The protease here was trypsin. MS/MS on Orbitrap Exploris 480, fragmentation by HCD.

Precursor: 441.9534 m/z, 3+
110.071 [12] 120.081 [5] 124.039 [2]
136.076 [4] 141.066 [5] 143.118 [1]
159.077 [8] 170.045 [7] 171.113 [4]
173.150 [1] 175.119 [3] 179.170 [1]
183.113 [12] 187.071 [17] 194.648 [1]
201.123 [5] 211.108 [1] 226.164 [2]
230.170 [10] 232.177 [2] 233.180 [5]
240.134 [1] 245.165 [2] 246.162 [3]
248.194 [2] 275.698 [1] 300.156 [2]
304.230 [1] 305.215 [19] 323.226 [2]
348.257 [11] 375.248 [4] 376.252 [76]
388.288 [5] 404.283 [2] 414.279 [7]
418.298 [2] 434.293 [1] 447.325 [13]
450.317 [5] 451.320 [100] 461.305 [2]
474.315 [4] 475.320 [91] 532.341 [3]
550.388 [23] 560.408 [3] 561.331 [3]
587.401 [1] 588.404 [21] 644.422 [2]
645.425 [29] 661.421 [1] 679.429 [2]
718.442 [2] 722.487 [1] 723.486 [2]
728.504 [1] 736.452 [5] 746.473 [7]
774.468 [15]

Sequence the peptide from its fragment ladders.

The 3+ precursor at m/z 441.9534 corresponds to a neutral mass of 1322.838 Da.

Stepping through the y ions from the C-terminus, beginning from water plus a proton (19.018):
y1 451.320: +432.302 = K(+304.21)
y2 550.388: +99.068 = V
y3 679.429: +129.041 = E
y4 736.452: +57.023 = G
What is left from the last y ion to MH+: 587.39 = a gap (residues unknown)

Reading the b ions from the N-terminus, with a proton (1.007) as the start:
b1 376.252: +375.245 = A with the terminal +304.21
b2 475.320: +99.068 = V
b3 588.404: +113.084 = L/I
b4 645.425: +57.021 = G
b5 774.468: +129.043 = E
Final b -> MH+ less water: 531.37 = perhaps K(+304.21) + V (order unknown)

The spectrum matches [+304.2071]-AVLGEVK[+304.2071], whose calculated mass is 1322.842 Da. The mass differences alone cannot distinguish L from I.

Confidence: firm
Fragment assignments: 143.118: internal LG-CO, 159.077: internal GE-CO, 171.113: internal LG, 187.071: internal GE, 226.164: y1++, 275.698: y2++, 300.156: internal LGE, 305.215: tag ion, 348.257: a1, 376.252: b1, 434.293: y1-NH3, 447.325: a2, 451.320: y1, 475.320: b2, 550.388: y2, 560.408: a3, 588.404: b3, 645.425: b4, 661.421: y3-H2O, 679.429: y3, 718.442: y4-H2O, 736.452: y4, 746.473: a5, 774.468: b5